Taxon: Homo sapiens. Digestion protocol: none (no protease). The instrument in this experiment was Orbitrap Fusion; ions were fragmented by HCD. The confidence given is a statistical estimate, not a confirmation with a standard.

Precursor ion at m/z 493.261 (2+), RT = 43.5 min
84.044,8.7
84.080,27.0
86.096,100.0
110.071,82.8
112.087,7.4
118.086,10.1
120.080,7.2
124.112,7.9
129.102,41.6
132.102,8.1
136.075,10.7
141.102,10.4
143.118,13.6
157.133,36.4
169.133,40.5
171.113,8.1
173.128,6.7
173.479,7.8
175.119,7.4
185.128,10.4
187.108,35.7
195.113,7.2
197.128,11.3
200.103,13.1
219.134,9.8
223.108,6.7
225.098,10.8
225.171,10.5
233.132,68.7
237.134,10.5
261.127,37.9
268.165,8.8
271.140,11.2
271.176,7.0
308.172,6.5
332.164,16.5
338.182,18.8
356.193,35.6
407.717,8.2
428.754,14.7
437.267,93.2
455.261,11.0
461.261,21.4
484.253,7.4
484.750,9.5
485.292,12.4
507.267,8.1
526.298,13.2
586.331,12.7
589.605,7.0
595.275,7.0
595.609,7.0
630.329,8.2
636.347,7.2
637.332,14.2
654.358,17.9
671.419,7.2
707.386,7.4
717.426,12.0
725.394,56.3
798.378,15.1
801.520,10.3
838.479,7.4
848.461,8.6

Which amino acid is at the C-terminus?
Leucine or isoleucine, symbol L/I.

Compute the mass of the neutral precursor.
984.507 Da, obtained as 2 × (m/z − 1.00728).

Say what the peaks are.
132.102 [y1]; 219.134 [y2]; 356.193 [y3]; 455.261 [y4]; 526.298 [y5]; 654.358 [y6]; 725.394 [y7]; 838.479 [y8]; 261.127 [b2]; 332.164 [b3]; 630.329 [b6]; 338.182 [y3-H2O]; 636.347 [y6-H2O]; 637.332 [y6-NH3]; 707.386 [y7-H2O]; 197.128 [b2-CH4SO]; 268.165 [b3-CH4SO]; 233.132 [a2]; 461.261 [parent-CH4SO++]; 484.253 [parent-H2O++]; 484.750 [parent-NH3++]; 143.118 [internal-AV-CO]; 157.133 [internal-LA-CO]; 171.113 [internal-AV]; 185.128 [internal-LA]; 200.103 [internal-AQ]; 225.098 [internal-HS]; 237.134 [internal-VH]; 271.140 [internal-AQA]; 308.172 [internal-AVH]; 84.044 [immonium Q-NH3]; 86.096 [immonium L/I]; 110.071 [immonium H]

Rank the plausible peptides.
- M(ox)LAQAVHSL - 0.99

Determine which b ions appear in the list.
b2, b3 and b6.